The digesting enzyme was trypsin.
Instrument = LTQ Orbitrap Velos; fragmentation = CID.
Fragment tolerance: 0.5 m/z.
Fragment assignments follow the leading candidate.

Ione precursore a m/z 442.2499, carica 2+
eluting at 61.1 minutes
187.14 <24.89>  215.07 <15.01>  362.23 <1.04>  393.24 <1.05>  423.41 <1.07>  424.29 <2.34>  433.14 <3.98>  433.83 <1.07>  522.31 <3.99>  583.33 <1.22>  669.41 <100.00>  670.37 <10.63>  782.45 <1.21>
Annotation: a2 (187.14), b2 (215.07), b3 (362.23), y3 (393.24), p-H2O 2+ (433.14), y4 (522.31), y5 (669.41), y5 13C (670.37), y6 (782.45)
Peptide call: TLFEVFK - 0.99
Precursor mass error: +0.2 ppm; Matched intensity: 97%; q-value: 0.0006; Order taken from the database: V5-K7